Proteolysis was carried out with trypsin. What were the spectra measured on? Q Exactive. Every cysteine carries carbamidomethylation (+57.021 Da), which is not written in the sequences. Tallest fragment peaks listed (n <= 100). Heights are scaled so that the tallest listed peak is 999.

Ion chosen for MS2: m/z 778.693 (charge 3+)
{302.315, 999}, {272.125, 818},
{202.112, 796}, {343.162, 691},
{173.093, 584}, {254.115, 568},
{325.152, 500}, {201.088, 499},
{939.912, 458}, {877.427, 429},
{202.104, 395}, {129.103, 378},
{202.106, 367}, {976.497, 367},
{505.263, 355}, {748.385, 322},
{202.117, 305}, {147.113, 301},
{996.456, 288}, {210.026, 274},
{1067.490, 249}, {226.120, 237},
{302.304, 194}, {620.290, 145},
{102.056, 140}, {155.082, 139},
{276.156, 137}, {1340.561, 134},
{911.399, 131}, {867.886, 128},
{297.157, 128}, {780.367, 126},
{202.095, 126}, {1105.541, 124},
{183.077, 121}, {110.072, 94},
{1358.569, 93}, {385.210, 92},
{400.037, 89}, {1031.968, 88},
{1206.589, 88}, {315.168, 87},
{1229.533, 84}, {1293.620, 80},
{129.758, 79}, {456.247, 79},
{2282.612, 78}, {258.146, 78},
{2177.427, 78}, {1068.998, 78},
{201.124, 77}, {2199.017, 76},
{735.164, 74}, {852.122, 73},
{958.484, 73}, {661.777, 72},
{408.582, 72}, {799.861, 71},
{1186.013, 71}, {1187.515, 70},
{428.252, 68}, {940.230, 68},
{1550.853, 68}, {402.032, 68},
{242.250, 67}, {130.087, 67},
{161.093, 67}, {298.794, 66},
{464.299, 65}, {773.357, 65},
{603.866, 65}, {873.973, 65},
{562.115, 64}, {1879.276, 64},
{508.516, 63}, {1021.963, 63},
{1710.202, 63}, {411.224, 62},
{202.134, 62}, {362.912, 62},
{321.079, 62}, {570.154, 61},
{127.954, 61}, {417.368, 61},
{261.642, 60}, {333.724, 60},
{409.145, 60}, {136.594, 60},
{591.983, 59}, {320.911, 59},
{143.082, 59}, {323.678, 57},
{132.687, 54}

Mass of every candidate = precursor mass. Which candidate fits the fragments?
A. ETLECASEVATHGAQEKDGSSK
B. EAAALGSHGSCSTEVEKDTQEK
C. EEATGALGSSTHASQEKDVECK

The peptide is EAAALGSHGSCSTEVEKDTQEK (B). Counting the matched b and y ions gives 2 for A, 22 for B and 1 for C.

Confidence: high
Labelled peaks: y1 +K (147.113); y2 +E (276.156); y4 +TQ (505.263); y5 +D (620.290); y6 +K (748.385); y7 +E (877.427); y8 +V (976.497); y9 +E (1105.541); y10 +T (1206.589); y11 +S (1293.620); y15(2+) (867.886); y16(2+) +S (911.399); y17(2+) +G (939.912); y18(2+) +L (996.456); y19(2+) +A (1031.968); y20(2+) +A (1067.490); b2 +EA (201.088); b3 +A (272.125); b4 +A (343.162); b5 +L (456.247); b13 (1229.533); b14 +E (1358.569); y1-18 (129.103); y1-17 (130.087); y2-18 (258.146); y8-18 (958.484); b2-18 (183.077); b3-18 (254.115); b4-18 (325.152); b14-18 (1340.561); a1 (102.056); a2 (173.093); a4 (315.168); a5 (428.252); internal AA (143.082); imm H (110.072)